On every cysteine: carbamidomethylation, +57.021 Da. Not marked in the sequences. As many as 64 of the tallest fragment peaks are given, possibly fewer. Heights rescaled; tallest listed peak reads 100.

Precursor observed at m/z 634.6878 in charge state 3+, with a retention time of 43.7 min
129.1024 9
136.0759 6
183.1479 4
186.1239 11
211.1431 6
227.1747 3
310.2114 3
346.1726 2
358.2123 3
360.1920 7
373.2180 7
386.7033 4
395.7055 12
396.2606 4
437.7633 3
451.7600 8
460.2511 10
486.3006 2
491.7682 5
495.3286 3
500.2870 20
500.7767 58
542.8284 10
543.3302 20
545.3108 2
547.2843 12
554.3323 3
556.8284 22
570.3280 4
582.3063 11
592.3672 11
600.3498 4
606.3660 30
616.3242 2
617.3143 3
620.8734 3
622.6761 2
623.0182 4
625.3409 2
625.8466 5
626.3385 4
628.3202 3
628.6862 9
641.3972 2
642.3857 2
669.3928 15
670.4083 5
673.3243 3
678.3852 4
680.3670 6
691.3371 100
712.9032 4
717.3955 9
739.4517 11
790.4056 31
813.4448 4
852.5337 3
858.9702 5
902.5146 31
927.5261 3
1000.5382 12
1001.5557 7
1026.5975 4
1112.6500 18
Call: GKPIFPVYPLVGSSSPTR (very strong)
PTMs: none; Share of listed intensity explained: 83%; Bonds covered: 11 of 17; Order not shown by the fragments: G1-K2, P3-I4, P6-V7, G12-S13, P16-R18
Assignments:
| m/z | ion |
|---|---|
| 691.3371 | y7 |
| 500.7767 | y10++ |
| 790.4056 | y8 |
| 902.5146 | b8 |
| 606.3660 | b11++ |
| 556.8284 | b10++ |
| 543.3302 | b5 |
| 500.2870 | b9++ |
| 1112.6500 | b10 |
| 669.3928 | int. PVYPLV |
| 395.7055 | y8++ |
| 547.2843 | y5 |
| 1000.5382 | y10 |
| 582.3063 | y11++ |
| 186.1239 | b2 |
| 739.4517 | b7 |
| 460.2511 | y4 |
| 717.3955 | int. PIFPVY |
| 628.6862 | prec-H2O+++ |
| 451.7600 | b8++ |
| 360.1920 | int. PVY |
| 373.2180 | y3 |
| 680.3670 | y13++ |
| 211.1431 | int. PI |
| 136.0759 | imm(Y) |
| 858.9702 | y16++ |
| 491.7682 | b9-NH3++ |
| 570.3280 | int. PVYPL |
| 386.7033 | y8-H2O++ |
| 712.9032 | b14-H2O++ |
| 396.2606 | b4 |
| 183.1479 | int. PI-CO |
| 678.3852 | b13++ |
| 673.3243 | y7-H2O |
| 310.2114 | int. PLV |
| 358.2123 | int. PIF |
| 554.3323 | int. PIFPV |
| 346.1726 | y7++ |

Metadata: Sample details: run type: standard. For these spectra the fragmentation method was HCD. Source: synthetic peptides.